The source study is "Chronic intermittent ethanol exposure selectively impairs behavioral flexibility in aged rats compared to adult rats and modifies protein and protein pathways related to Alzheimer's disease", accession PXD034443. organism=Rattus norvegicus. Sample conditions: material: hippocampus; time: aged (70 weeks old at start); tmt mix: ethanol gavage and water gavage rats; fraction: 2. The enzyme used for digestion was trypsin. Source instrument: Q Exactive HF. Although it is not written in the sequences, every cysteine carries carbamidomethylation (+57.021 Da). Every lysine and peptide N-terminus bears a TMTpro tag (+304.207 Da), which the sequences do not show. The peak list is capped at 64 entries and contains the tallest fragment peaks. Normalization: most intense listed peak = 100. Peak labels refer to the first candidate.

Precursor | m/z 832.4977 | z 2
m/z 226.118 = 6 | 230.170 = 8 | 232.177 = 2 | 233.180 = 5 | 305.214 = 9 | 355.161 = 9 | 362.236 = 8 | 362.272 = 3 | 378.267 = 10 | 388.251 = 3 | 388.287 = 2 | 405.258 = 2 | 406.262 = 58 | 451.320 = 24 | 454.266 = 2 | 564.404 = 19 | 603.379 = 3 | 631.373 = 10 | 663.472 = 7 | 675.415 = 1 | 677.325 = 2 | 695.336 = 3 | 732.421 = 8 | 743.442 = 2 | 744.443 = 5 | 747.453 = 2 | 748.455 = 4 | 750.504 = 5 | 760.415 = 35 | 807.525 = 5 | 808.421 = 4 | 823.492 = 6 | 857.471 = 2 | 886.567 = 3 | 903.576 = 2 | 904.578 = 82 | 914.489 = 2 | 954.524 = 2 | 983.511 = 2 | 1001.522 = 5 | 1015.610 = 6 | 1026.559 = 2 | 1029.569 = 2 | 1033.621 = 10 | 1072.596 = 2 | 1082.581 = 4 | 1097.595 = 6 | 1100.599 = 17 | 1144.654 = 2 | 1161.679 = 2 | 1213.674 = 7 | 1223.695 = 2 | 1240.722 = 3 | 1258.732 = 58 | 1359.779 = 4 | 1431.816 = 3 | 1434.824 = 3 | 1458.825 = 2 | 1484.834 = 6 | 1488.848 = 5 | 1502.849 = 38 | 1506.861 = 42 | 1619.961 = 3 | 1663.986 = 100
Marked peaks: 1663.99 parent, 904.58 y6, 406.26 b1, 1258.73 y9, 760.42 b4, 451.32 y1, 564.40 y2, 1100.60 b8, 1033.62 y7, 631.37 b3, 378.27 a1, 355.16 internal PQE, 305.21 whole tag, 732.42 a4, 663.47 y3, 1213.67 b9, 823.49 parent-H2O++, 1015.61 y7-H2O, 226.12 internal PQ, 807.53 y5, 750.50 y4, 1001.52 b7, 1082.58 b8-H2O, 1240.72 y9-H2O, 603.38 a3, 886.57 y6-H2O, 914.49 b6, 983.51 b7-H2O, 1161.68 y8, 1072.60 a8, 1144.65 y8-NH3, 857.47 b5, 454.27 internal PGSVL
Peptide candidates:
1) TPQEPGSVLK: secure
Calculated monoisotopic mass: 1662.9802 Da
Precursor mass error: +0.4 ppm
Taxon: Rattus norvegicus
Precursor neutral mass: 1662.981 Da